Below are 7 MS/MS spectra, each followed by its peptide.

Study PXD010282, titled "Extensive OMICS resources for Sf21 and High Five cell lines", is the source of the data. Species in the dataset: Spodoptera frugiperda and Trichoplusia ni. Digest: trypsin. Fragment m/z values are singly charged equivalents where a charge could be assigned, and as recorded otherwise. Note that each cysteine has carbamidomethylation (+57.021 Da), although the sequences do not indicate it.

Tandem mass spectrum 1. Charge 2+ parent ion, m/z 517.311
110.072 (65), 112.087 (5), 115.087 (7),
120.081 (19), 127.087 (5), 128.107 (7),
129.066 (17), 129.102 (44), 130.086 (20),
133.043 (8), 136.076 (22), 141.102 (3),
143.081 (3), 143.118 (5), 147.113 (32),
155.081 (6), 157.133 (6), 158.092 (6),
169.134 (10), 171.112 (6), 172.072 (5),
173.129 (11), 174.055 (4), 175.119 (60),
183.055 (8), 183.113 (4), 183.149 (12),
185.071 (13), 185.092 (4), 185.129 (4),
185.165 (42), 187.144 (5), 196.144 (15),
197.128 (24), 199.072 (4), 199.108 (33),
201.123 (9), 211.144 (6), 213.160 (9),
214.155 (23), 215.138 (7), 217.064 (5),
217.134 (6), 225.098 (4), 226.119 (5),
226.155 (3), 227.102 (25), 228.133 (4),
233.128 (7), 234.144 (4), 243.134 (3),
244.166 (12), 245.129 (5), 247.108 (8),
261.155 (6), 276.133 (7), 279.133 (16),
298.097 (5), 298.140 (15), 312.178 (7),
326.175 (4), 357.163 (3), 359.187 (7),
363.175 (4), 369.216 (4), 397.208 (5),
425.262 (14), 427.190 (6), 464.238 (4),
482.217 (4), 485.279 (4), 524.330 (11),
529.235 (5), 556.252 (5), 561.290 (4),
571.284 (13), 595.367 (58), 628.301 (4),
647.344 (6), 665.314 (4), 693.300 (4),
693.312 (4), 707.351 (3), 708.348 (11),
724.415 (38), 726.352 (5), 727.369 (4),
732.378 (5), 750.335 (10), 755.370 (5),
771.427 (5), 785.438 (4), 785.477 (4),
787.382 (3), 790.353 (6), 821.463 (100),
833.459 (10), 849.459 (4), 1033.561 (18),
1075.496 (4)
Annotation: 110.072 imm(H); 112.087 imm(R-NH3); 158.092 y1-NH3; 175.119 y1; 185.165 a2; 213.160 b2; 298.140 internal PEA; 312.178 y2; 397.208 internal VPEA; 425.262 y3; 524.330 y4; 595.367 y5; 724.415 y6; 821.463 y7
Likeliest peptide: LVPEAVLHR
Match confidence: 99%

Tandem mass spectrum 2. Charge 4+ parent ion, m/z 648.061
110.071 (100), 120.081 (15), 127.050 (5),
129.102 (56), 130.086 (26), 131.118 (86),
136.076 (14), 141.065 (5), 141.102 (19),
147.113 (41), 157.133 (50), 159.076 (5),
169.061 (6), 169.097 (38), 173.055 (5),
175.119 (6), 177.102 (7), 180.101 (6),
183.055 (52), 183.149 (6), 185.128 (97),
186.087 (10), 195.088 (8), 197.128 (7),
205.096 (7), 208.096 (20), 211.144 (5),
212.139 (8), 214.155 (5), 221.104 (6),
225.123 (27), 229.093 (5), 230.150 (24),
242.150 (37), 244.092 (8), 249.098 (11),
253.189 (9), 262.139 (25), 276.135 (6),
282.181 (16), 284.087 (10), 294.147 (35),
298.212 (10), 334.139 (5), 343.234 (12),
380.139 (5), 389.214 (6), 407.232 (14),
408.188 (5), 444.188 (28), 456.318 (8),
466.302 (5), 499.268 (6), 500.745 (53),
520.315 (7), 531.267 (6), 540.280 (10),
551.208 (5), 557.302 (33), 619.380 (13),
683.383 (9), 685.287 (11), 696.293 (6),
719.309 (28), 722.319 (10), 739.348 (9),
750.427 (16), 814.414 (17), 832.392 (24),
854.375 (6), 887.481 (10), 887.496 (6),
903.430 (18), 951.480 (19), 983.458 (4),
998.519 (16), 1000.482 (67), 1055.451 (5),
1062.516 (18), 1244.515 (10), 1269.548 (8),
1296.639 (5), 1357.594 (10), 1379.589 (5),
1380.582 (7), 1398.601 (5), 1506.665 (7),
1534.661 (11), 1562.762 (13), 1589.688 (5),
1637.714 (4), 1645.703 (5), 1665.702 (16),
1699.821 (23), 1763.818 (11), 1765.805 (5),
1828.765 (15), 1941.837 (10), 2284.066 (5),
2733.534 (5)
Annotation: 110.071 imm(H); 120.081 imm(F); 129.102 y1-H2O; 130.086 y1-NH3; 136.076 imm(Y); 147.113 y1; 214.155 a2; 225.123 b2-NH3; 230.150 y2-CH4SO; 242.150 b2; 244.092 internal GDA; 276.135 y2-H2O; 294.147 y2; 334.139 internal GFE; 343.234 y3-CH4SO; 407.232 y3; 456.318 y4-CH4SO; 520.315 y4; 619.380 y5-CH4SO; 683.383 y5; 696.293 b7-NH3; 814.414 y6; 887.481 y7-CH4SO; 951.480 y7; 1062.516 y8-NH3; 1562.762 y13-CH4SO; 1699.821 y14-CH4SO; 1763.818 y14; 2284.066 y20-CH4SO
Likeliest peptide: LQGDANNLHGFEVDQHMYLLM[+15.9949]K
Match confidence: 90%

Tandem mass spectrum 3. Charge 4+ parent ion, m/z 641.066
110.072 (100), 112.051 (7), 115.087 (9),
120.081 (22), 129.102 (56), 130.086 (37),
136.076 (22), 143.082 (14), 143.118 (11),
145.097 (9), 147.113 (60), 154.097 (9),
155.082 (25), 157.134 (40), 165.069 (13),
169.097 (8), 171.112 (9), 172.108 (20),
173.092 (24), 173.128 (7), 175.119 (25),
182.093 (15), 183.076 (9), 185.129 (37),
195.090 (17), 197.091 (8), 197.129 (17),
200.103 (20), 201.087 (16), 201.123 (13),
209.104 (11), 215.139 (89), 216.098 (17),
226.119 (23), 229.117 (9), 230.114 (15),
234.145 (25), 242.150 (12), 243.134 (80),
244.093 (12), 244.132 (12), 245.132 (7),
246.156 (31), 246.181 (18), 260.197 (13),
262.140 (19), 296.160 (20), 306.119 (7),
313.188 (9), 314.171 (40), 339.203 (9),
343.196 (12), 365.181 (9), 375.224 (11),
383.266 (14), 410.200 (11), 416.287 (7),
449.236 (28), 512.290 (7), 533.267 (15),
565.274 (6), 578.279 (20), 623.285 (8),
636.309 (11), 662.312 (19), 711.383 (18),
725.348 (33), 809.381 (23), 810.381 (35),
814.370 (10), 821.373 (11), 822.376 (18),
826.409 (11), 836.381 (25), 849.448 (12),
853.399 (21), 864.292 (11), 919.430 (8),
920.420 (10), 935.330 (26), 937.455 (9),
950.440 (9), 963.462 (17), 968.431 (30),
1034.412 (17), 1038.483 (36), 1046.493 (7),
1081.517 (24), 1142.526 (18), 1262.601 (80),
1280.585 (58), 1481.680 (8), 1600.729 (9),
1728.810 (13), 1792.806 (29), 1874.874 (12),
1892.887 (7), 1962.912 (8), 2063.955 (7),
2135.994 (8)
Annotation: 110.072 imm(H); 129.102 y1-H2O; 130.086 y1-NH3; 147.113 y1; 200.103 internal GAA; 215.139 a2; 243.134 b2; 244.093 internal DGA; 244.132 y2-H2O; 262.140 y2; 296.160 b3-H2O; 314.171 b3; 343.196 internal ATAV; 375.224 y3; 711.383 y7; 809.381 y8-NH3; 826.409 y8; 853.399 y16²⁺; 963.462 y9; 1481.680 y14; 1600.729 y15-H2O; 1728.810 y17-CH4SO; 1792.806 y17; 1962.912 y19; 2063.955 y20
Likeliest peptide: LEALATAVSSHTAAM[+15.9949]QHDGAAHLDK
Match confidence: 99%

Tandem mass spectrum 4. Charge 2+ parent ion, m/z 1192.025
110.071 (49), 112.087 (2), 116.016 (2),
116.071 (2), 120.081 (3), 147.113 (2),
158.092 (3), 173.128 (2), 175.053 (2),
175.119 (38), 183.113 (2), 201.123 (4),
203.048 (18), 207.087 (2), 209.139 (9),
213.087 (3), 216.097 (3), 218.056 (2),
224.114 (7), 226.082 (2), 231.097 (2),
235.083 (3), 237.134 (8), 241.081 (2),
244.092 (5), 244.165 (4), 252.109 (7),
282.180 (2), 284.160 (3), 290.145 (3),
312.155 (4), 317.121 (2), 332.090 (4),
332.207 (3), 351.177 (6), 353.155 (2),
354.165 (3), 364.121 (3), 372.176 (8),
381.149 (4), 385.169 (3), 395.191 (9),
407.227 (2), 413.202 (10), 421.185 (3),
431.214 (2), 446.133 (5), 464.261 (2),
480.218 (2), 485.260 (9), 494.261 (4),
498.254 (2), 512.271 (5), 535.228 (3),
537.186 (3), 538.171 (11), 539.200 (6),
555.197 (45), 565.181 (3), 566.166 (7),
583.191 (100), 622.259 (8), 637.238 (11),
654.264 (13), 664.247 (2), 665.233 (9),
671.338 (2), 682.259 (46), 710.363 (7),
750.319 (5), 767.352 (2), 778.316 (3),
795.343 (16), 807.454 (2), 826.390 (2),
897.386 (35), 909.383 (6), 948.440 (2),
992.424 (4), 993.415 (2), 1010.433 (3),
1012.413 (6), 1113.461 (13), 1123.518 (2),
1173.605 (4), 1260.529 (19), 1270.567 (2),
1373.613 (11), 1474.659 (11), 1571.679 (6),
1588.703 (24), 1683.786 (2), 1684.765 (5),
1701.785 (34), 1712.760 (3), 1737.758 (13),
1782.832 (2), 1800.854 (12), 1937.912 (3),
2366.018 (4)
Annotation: 110.071 imm(H); 112.087 imm(R-NH3); 120.081 imm(F); 158.092 y1-NH3; 175.053 a1; 175.119 y1; 203.048 b1; 209.139 internal HV-CO; 216.097 internal NT; 224.114 internal NH-CO; 226.082 internal EN-H2O; 237.134 internal HV; 244.092 internal EN; 252.109 internal NH; 290.145 y2; 332.090 b2; 351.177 internal NHV; 381.149 internal ENH; 421.185 y3; 446.133 b3; 464.261 internal NHVI; 480.218 internal ENHV; 535.228 y4; 555.197 a4; 565.181 b4-H2O; 566.166 b4-NH3; 583.191 b4; 622.259 y5; 654.264 a5; 664.247 b5-H2O; 665.233 b5-NH3; 682.259 b5; 750.319 y6; 767.352 a6; 778.316 b6-NH3; 795.343 b6; 897.386 y7; 909.383 b7; 992.424 b8-H2O; 993.415 b8-NH3; 1010.433 b8; 1012.413 y8; 1113.461 y9; 1123.518 b9; 1260.529 y10; 1373.613 y11; 1474.659 y12; 1571.679 y13-NH3; 1588.703 y13; 1683.786 y14-H2O; 1684.765 y14-NH3; 1701.785 y14; 1782.832 y15-H2O; 1800.854 y15; 1937.912 y16
Likeliest peptide: [+42.0106]-CENHVINTLFTDFQSNMDR
Match confidence: 99%

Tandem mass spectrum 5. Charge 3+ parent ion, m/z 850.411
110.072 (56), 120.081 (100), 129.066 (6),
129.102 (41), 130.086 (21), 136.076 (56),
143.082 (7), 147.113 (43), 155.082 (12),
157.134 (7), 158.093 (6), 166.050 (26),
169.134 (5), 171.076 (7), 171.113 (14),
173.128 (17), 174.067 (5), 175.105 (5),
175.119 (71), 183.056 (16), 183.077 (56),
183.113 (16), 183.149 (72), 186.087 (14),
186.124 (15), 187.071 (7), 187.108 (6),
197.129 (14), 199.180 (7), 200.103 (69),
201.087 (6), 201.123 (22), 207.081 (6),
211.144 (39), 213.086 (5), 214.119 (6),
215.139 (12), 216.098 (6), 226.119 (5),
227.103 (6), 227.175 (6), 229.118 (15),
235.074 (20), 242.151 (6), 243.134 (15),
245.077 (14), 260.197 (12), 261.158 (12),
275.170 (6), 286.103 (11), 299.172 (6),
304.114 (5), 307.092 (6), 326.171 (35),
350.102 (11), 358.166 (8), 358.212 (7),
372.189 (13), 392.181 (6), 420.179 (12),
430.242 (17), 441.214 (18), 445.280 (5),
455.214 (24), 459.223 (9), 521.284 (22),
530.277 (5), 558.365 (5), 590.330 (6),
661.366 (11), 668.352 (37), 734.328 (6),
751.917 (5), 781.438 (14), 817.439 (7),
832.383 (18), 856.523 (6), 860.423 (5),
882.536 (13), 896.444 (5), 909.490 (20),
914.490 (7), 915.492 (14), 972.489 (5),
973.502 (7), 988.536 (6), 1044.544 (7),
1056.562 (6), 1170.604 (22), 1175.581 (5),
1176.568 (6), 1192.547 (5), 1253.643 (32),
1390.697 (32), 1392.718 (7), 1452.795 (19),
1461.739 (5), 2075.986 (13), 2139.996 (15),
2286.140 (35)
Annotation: 110.072 imm(H); 120.081 imm(F); 158.093 y1-NH3; 175.119 y1; 183.077 b2-NH3; 200.103 b2; 326.171 internal PLD; 455.214 internal PLDE; 521.284 y4; 668.352 y5; 781.438 y6; 896.444 b8; 909.490 y7; 1056.562 y8; 1170.604 y9; 1253.643 y10-CH4SO; 1390.697 y11-CH4SO; 1461.739 y12-CH4SO; 2075.986 y17-CH4SO; 2139.996 y17; 2286.140 y19-CH4SO
Likeliest peptide: AQPLDELEQAHM[+15.9949]NFQLFFAQR
Match confidence: 99%

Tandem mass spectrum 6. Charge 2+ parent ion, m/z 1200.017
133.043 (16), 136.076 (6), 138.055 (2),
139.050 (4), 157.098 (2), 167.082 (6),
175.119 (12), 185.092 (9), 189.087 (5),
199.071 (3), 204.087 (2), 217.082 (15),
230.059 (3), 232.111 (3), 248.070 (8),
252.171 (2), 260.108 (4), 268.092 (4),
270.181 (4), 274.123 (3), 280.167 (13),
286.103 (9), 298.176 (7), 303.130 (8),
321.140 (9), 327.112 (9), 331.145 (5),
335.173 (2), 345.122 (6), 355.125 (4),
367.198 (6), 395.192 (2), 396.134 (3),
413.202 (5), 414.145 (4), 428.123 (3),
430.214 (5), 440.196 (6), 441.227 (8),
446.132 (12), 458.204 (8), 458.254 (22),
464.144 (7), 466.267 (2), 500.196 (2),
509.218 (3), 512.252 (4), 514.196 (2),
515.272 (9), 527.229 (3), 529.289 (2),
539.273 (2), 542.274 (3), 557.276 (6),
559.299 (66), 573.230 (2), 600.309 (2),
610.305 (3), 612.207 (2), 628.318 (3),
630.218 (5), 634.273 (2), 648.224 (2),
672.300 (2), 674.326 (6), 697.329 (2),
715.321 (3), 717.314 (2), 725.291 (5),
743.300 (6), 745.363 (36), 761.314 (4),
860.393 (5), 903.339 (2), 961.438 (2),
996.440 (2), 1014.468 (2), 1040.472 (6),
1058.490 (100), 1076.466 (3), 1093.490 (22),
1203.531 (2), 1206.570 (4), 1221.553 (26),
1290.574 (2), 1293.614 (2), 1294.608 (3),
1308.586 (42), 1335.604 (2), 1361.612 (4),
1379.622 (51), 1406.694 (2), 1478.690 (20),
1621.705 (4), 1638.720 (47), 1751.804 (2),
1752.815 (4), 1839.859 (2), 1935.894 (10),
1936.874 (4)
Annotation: 133.043 imm(C(cam)); 136.076 imm(Y); 157.098 internal PS-CO; 167.082 internal PS-H2O; 175.119 y1; 185.092 internal PS; 189.087 a2; 199.071 b2-H2O; 217.082 b2; 230.059 internal SC-H2O; 232.111 internal CV-CO; 248.070 internal SC; 260.108 internal CV; 274.123 internal IC; 280.167 internal PSI-H2O; 286.103 b3-H2O; 298.176 internal PSI; 327.112 internal SCP-H2O; 331.145 internal CVA; 345.122 internal SCP; 441.227 y3-NH3; 446.132 b4-H2O; 458.204 internal CPSI; 458.254 y3; 464.144 b4; 500.196 internal PTDAD; 542.274 y4-NH3; 557.276 internal PSICV; 559.299 y4; 630.218 b6-H2O; 648.224 b6; 674.326 y5; 743.300 b7-H2O; 745.363 y6; 761.314 b7; 860.393 y7; 903.339 b8-H2O; 961.438 y8; 1040.472 y9-H2O; 1058.490 y9; 1221.553 y10; 1290.574 y11-H2O; 1308.586 y11; 1361.612 y12-H2O; 1379.622 y12; 1478.690 y13; 1621.705 y14-NH3; 1638.720 y14; 1751.804 y15; 1752.815 y15 iso1; 1935.894 y17
Likeliest peptide: DTSCPSICVASYPTDADTPWR
Match confidence: 99%

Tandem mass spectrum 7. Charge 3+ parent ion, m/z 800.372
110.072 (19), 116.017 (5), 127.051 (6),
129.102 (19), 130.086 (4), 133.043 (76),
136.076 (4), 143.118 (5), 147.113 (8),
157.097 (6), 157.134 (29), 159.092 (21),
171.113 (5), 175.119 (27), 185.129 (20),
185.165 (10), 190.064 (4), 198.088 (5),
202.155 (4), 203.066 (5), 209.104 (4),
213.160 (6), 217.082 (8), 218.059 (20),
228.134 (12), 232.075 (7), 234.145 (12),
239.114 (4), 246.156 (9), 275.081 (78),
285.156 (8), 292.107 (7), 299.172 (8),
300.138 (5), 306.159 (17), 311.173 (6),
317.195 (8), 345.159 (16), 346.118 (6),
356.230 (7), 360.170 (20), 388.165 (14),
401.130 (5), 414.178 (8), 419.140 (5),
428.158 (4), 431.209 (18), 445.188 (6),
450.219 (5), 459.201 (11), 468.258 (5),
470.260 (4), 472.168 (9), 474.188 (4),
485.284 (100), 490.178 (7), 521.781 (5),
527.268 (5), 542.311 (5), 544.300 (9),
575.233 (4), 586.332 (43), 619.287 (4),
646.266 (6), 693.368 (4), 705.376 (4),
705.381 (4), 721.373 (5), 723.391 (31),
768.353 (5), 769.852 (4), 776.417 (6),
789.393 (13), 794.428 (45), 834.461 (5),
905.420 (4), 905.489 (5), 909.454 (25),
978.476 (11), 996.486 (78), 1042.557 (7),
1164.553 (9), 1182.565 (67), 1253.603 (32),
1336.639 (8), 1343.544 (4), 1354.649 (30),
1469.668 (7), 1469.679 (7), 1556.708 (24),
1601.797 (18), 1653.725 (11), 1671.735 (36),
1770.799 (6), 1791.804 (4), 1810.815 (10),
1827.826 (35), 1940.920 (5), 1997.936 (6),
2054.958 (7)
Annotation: 110.072 imm(H); 129.102 internal GV-CO; 133.043 imm(C(cam)); 143.118 internal GL-CO; 157.097 internal GV; 157.134 a2; 159.092 imm(W); 171.113 internal GL; 175.119 y1; 185.129 b2; 190.064 internal CG-CO; 203.066 internal DS; 209.104 internal AH; 217.082 internal DT; 218.059 internal CG; 228.134 internal GGL; 232.075 internal AC; 239.114 internal HT; 246.156 y2; 275.081 internal CGG; 285.156 y6-NH3²⁺; 311.173 internal PAAA; 317.195 y3; 345.159 b3; 346.118 internal ACGG; 388.165 internal CGGL; 419.140 internal DSDT; 431.209 a5; 459.201 b5; 468.258 y5-NH3; 485.284 y5; 586.332 y6; 705.381 y7-H2O; 723.391 y7; 769.852 y15-H2O²⁺; 776.417 y8-H2O; 794.428 y8; 905.420 y18-H2O²⁺; 909.454 y9; 978.476 y10-H2O; 996.486 y10; 1164.553 y11-H2O; 1182.565 y11; 1253.603 y12; 1336.639 y13-H2O; 1354.649 y13; 1469.679 y14; 1556.708 y15; 1653.725 y16-H2O; 1671.735 y16; 1770.799 y17; 1810.815 y18-NH3; 1827.826 y18; 1940.920 y19; 1997.936 y20; 2054.958 y21
Likeliest peptide: LACGGLGVDSDTAWSDAHTPAAAR
Match confidence: 99%